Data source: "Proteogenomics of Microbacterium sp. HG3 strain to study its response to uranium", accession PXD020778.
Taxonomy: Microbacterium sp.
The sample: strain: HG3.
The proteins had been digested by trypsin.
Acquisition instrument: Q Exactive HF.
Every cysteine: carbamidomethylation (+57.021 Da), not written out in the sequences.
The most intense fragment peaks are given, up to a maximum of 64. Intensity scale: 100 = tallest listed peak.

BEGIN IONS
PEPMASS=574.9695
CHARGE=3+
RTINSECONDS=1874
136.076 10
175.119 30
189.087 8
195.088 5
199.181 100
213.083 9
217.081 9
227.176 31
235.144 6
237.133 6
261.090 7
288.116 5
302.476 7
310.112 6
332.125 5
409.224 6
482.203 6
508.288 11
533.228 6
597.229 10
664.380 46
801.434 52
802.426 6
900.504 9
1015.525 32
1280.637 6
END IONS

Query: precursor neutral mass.
Take the m/z, subtract 1.00728, multiply what remains by 3, and you get 1721.887 Da.

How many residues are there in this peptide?
16 residues.

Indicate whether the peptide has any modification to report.
No modifications to list.

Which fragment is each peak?
136.076 [Y immonium]; 175.119 [y1]; 189.087 [SE-CO internal]; 195.088 [GH internal]; 199.181 [a2]; 217.081 [SE internal]; 227.176 [b2]; 237.133 [VH internal]; 310.112 [GHD internal]; 409.224 [y3]; 508.288 [y4]; 664.380 [y6]; 801.434 [y7]; 900.504 [y8]; 1015.525 [y9]; 1280.637 [y12]

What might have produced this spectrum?
LLSEAGHDVHGVVAYR
ID confidence: secure, 99%

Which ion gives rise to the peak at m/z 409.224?
Peak m/z 409.224 -> y3: the last 3 residues (AYR), charge 1+.

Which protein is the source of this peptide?
Uroporphyrinogen-III synthase (NMQ05_16295, A0ACD4B4N8, Microbacterium maritypicum), residues 156 to 171.